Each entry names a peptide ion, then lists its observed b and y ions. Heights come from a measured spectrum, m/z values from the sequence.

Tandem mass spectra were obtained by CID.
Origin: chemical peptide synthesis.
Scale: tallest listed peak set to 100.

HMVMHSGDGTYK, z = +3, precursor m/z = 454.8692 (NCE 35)
147.113 9 y1
269.107 29 b2
292.140 2 y5 2+
310.176 9 y2
318.641 100 b5 2+
362.157 48 b6 2+
364.167 7 y7 2+
368.175 19 b3
390.668 5 b7 2+
411.224 1 y3
432.696 21 y8 2+
448.181 54 b8 2+
468.245 20 y4
476.692 7 b9 2+
498.216 15 y9 2+
499.216 65 b4
527.216 23 b10 2+
547.750 43 y10 2+
583.272 9 y5
608.747 33 b11 2+
613.271 80 y11 2+
636.274 9 b5
640.294 46 y6
727.326 98 y7
864.385 4 y8
995.425 1 y9
1053.424 2 b10

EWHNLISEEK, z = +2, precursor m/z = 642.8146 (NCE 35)
276.155 12 y2
453.188 18 b3
485.254 100 y8 2+
492.230 35 y4
567.231 6 b4
569.762 12 b9 2+
578.293 41 y9 2+
605.314 29 y5
680.315 6 b5
718.398 18 y6
793.399 41 b6
832.441 41 y7
969.500 29 y8
1009.474 29 b8
1138.516 12 b9

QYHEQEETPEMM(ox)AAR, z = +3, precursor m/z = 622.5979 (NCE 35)
246.156 2 y2
298.138 2 y5 2+
317.193 3 y3
343.648 1 b5 2+
408.170 2 b6 2+
411.186 100 y7 2+
429.188 2 b3
461.710 11 y8 2+
464.229 10 y4
472.691 8 b7 2+
523.215 35 b8 2+
526.231 2 y9 2+
558.231 7 b4
571.741 3 b9 2+
590.752 11 y10 2+
595.269 16 y5
636.262 2 b10 2+
654.782 2 y11 2+
701.783 2 b11 2+
724.312 5 y6
775.300 5 b12 2+
787.832 1 y13 2+
810.819 3 b13 2+
815.332 3 b6
821.364 49 y7
846.337 5 b14 2+
869.364 2 y14 2+
922.412 6 y8
944.374 6 b7
1045.422 28 b8

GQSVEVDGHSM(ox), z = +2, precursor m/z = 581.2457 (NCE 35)
186.087 11 b2
273.119 19 b3
372.188 6 b4
390.144 10 y3
447.166 28 y4
455.207 3 b9 2+
488.706 17 y9 2+
498.723 8 b10 2+
501.230 30 b5
552.735 9 y10 2+
562.193 100 y5
600.299 16 b6
661.261 47 y6
715.326 21 b7
772.347 11 b8
790.304 88 y7
889.372 53 y8
909.406 6 b9
976.404 87 y9
996.438 2 b10

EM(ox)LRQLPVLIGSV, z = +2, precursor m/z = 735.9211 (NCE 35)
375.224 7 y4
488.308 14 y5
492.271 7 b8 2+
546.270 4 b4
548.813 64 b9 2+
587.376 4 y6
605.355 100 b10 2+
633.866 32 b11 2+
677.382 68 b12 2+
684.429 29 y7
787.413 25 b6
983.534 18 b8
1096.618 25 b9
1209.702 14 b10

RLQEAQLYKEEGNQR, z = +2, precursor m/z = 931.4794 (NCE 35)
270.192 3 b2
303.178 6 y2
398.251 12 b3
474.242 100 y4
501.772 3 b8 2+
512.246 1 y8 2+
527.294 56 b4
568.788 3 y9 2+
598.331 12 b5
603.284 100 y5
630.341 6 b10 2+
668.336 6 y11 2+
694.862 4 b11 2+
723.373 4 b12 2+
726.389 26 b6
732.327 25 y6
780.394 6 b13 2+
796.887 4 y13 2+
839.473 31 b7
844.424 28 b14 2+
853.429 24 y14 2+
860.422 25 y7
1002.537 53 b8
1023.485 25 y8
1130.632 51 b9
1136.569 21 y9
1259.674 71 b10
1264.628 13 y10
1335.665 85 y11
1388.717 96 b11
1445.738 3 b12
1464.708 12 y12
1559.781 9 b13
1592.766 13 y13
1687.840 22 b14
1705.850 31 y14

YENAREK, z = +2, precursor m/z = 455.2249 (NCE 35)
147.113 5 y1
276.155 4 y2
293.113 30 b2
309.172 18 y5 2+
373.693 15 y6 2+
382.172 2 b6 2+
407.156 6 b3
432.257 10 y3
478.193 1 b4
503.294 14 y4
617.337 100 y5
634.294 5 b5
746.379 13 y6
763.337 13 b6

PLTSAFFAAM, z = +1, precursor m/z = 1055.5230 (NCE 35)
312.192 3 b3
399.224 2 b4
470.261 6 b5
586.269 3 y5
617.329 21 b6
657.307 1 y6
744.339 2 y7
764.398 31 b7
835.435 67 b8
845.386 3 y8
906.472 100 b9

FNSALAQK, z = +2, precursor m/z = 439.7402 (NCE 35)
147.113 5 y1
262.119 55 b2
275.171 4 y2
346.208 18 y3
349.151 8 b3
366.206 3 y7 2+
420.188 5 b4
459.293 18 y4
530.330 17 y5
533.272 5 b5
604.309 3 b6
617.362 100 y6
731.405 12 y7
732.367 12 b7

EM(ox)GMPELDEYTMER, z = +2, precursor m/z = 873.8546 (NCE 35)
304.162 1 y2
334.107 1 b3
435.202 2 y3
465.147 6 b4
536.250 6 y4
641.785 21 y10 2+
691.243 1 b6
699.313 8 y5
707.305 1 y11 2+
735.816 3 y12 2+
804.327 3 b7
809.333 3 y13 2+
828.356 7 y6
919.354 2 b8
943.383 14 y7
1048.396 2 b9
1056.467 12 y8
1185.509 3 y9
1211.459 2 b10
1282.562 100 y10
1312.507 1 b11
1470.624 6 y12

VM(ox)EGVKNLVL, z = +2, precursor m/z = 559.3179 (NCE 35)
231.170 7 y2
247.111 4 b2
344.254 2 y3
376.154 3 b3
433.175 3 b4
436.266 5 y8 2+
444.236 29 b8 2+
458.297 8 y4
493.771 100 b9 2+
509.784 3 y9 2+
532.244 50 b5
586.392 7 y5
660.339 4 b6
742.482 4 y7
774.381 2 b7
871.525 15 y8
887.466 26 b8
986.534 12 b9

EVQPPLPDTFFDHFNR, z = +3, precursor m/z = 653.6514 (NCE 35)
357.177 4 b3
436.230 2 y3
542.254 4 y8 2+
573.289 2 y4
648.294 2 y10 2+
753.362 10 y12 2+
801.889 100 y13 2+
865.918 4 y14 2+

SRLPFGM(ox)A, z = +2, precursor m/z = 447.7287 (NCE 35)
237.090 3 y2
244.140 11 b2
294.112 7 y3
357.224 29 b3
403.205 100 b7 2+
404.213 2 y7 2+
441.180 3 y4
538.233 11 y5
601.346 12 b5
651.317 9 y6
658.367 4 b6
805.403 3 b7

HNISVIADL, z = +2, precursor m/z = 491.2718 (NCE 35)
226.616 2 b4 2+
247.129 30 y2
318.166 24 y3
332.692 24 b6 2+
365.193 1 b3
368.211 20 b7 2+
425.725 100 b8 2+
431.250 24 y4
452.225 5 b4
530.318 2 y5
551.294 35 b5
617.350 3 y6
664.378 55 b6
735.415 48 b7
850.442 65 b8